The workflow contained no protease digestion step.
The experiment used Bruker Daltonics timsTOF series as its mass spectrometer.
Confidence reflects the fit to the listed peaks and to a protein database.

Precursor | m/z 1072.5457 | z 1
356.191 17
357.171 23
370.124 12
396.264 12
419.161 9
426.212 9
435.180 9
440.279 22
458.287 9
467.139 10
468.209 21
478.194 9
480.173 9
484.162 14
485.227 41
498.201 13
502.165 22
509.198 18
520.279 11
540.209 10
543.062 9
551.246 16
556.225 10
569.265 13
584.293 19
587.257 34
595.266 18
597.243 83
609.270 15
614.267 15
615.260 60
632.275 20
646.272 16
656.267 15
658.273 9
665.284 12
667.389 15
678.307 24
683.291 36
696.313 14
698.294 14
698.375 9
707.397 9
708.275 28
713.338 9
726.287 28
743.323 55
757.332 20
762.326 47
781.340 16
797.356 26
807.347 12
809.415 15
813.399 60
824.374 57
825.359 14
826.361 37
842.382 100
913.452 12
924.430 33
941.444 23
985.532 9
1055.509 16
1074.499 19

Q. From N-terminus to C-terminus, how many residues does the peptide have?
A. Residues: 9.

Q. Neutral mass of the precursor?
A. The neutral mass is 1071.538 Da, from (m/z − 1.00728) × 1.

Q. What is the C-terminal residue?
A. L/I, that is, leucine or isoleucine.

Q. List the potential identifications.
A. EEENLQVVL
Match confidence: secure
Next best: -

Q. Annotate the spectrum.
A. 842.38 -> b7, 597.24 -> b5-H2O, 615.26 -> b5, 824.37 -> b7-H2O, 743.32 -> b6, 485.23 -> internal ENLQ, 587.26 -> a5, 924.43 -> b8-NH3, 726.29 -> b6-NH3, 941.44 -> b8, 357.17 -> internal ENL, 502.17 -> b4, 440.28 -> y4-H2O, 356.19 -> internal NLQ, 1055.51 -> precursor-NH3, 825.36 -> b7-NH3, 484.16 -> b4-H2O, 913.45 -> a8, 458.29 -> y4

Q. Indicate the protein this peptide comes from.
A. Centriolin (CNTRL, Q7Z7A1), residues 1680 to 1688.

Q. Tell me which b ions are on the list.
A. b4, b5, b6, b7 and b8.

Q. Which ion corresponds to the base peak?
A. m/z 842.382 corresponds to b7, i.e. the first 7 residues (EEENLQV), charge 1+.

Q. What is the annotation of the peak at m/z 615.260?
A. The m/z 615.260 peak is b5, meaning the first 5 residues (EEENL), charge 1+.